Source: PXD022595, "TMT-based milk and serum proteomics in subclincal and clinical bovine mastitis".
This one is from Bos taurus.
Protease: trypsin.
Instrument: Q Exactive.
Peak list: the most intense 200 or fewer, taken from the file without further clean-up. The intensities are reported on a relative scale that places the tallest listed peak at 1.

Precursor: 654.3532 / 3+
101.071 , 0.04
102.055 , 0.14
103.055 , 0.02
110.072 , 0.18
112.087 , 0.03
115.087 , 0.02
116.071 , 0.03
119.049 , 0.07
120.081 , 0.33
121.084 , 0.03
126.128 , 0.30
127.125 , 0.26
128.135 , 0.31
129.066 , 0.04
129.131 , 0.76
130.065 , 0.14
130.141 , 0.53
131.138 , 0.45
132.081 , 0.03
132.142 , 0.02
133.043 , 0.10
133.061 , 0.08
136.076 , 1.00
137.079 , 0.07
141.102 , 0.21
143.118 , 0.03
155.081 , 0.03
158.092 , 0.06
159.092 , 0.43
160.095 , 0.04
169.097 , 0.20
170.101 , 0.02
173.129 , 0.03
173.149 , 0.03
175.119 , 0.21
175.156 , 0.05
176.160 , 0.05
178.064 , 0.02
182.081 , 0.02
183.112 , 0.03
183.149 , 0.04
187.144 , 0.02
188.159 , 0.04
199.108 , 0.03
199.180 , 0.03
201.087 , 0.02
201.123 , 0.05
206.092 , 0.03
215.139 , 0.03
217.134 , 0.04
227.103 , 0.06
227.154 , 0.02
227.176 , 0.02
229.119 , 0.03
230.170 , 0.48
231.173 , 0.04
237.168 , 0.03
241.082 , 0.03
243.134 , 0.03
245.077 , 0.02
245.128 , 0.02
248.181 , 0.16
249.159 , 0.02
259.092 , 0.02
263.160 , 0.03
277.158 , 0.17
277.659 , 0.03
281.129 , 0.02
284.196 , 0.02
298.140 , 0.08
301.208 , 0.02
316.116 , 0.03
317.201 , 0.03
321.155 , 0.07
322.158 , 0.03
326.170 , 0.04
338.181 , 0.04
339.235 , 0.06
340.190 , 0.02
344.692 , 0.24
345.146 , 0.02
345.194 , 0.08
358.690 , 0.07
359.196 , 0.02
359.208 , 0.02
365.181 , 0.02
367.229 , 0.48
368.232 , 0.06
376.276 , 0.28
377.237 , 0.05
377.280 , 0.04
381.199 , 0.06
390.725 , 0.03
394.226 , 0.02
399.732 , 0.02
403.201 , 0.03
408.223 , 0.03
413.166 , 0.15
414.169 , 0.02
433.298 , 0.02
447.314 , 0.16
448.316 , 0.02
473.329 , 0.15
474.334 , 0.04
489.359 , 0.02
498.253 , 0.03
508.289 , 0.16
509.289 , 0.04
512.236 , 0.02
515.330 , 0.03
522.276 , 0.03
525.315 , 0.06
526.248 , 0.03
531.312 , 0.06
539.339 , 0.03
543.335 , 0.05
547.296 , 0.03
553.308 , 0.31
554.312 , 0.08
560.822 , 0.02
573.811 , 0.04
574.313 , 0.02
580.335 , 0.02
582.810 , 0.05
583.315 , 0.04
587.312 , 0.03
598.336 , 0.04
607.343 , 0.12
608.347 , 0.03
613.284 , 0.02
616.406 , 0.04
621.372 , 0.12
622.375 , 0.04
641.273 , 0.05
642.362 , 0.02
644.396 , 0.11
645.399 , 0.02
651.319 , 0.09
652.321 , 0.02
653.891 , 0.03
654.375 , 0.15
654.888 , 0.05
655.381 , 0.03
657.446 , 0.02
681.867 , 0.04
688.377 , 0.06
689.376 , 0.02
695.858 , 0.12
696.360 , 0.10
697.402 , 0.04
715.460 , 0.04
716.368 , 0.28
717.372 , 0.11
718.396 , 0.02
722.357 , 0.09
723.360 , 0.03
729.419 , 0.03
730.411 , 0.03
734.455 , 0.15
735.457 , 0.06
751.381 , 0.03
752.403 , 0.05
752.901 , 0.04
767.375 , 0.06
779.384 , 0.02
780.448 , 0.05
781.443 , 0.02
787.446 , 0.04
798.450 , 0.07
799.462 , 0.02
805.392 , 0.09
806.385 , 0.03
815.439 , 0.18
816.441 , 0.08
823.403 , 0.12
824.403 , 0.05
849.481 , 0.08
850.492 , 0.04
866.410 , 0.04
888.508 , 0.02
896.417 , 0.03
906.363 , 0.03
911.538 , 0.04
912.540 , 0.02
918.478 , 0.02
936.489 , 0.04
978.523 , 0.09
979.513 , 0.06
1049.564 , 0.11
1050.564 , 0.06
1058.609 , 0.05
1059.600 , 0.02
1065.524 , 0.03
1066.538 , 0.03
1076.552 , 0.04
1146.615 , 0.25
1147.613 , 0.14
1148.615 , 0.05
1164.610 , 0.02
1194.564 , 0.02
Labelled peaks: y1 +R (175.119), y2 +Y (338.181), y4 +GI (508.289), y5 +L (621.372), y6 +L (734.455), y7 +D (849.481), y8 +E (978.523), y9 +A (1049.564), y10 +P (1146.615), y10(2+) (573.811), b1 +[TMT6plex]-H (367.229), b2 +W (553.308), b2(2+) (277.158), b3 +Y (716.368), b3(2+) (358.690), b4 +V (815.439), b4(2+) (408.223), y1-NH3 (158.092), y2-NH3 (321.155), a1 (339.235), a2 (525.315), a3 (688.377), a4 (787.446), internal-PA-CO (141.102), internal-PA (169.097), internal-LL-CO (199.180), internal-AE (201.087), internal-DL-CO (201.123), internal-LL (227.176), internal-DL (229.119), internal-ED (245.077), internal-LLG (284.196), internal-PAE (298.140), internal-AED (316.116), internal-PAED (413.166), internal-PAEDL (526.248), imm. E (102.055), imm. H (110.072), imm. R-NH3 (112.087), imm. Y (136.076), imm. W (159.092), whole tag (230.170), reporter ion (126.128), reporter ion (127.125), reporter ion (128.135), reporter ion (129.131), reporter ion (130.141), reporter ion (131.138), reporter ion iso1 (132.142), imm. Y iso1 (137.079), imm. W iso1 (160.095), internal-PA iso1 (170.101), whole tag iso1 (231.173), b2(2+) iso1 (277.659), y2-NH3 iso1 (322.158), b1 iso1 (368.232), internal-PAED iso1 (414.169), y4 iso1 (509.289), b2 iso1 (554.312), y10(2+) iso1 (574.313), y5 iso1 (622.375), a3 iso1 (689.376), b3 iso1 (717.372), y6 iso1 (735.457), b4 iso1 (816.441), y7 iso1 (850.492), y9 iso1 (1050.564), y10 iso1 (1147.613), y10 iso2 (1148.615)
Ranking:
1. [TMT6plex]-HWYVPAEDLLGIYR 99%
Elemental formula: C91[13C]4H138N21[15N]O23
Error: -1.6 ppm
Share of listed intensity explained: 61%
Organism: Bos taurus
Stretches of unproven order: G11-I12